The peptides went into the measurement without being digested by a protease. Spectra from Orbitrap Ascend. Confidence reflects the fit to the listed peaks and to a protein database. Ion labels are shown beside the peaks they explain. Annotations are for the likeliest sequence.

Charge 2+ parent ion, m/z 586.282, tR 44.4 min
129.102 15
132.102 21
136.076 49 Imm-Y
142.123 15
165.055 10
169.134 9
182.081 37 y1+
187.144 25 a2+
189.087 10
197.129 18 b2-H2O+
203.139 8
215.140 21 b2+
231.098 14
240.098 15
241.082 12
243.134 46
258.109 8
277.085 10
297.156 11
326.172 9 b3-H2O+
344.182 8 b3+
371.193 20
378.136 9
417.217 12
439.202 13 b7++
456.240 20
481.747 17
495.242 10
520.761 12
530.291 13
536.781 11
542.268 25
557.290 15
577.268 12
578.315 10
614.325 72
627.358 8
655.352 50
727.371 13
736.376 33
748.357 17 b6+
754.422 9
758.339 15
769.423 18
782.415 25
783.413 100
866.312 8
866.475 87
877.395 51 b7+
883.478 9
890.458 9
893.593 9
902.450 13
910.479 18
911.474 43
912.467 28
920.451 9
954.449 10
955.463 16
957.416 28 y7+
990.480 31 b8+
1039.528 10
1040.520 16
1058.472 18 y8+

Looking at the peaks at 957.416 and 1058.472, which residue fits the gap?
Gap of 101.056 observed, consistent with residue mass 101.048 for threonine (T).

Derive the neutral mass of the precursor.
Mass (neutral) 1170.549 Da, computed as (m/z − 1.00728) × 2.

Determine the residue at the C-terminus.
That is tyrosine (Y).

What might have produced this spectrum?
LTEEKM(+15.99)ELY [99%]

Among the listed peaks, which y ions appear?
y1, y7 and y8.

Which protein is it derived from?
DNA polymerase zeta catalytic subunit (REV3L, O60673), residues 1006 to 1014.

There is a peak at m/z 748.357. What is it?
m/z 748.357 is assigned as b6+, that is, the first 6 residues (LTEEKM), charge 1+.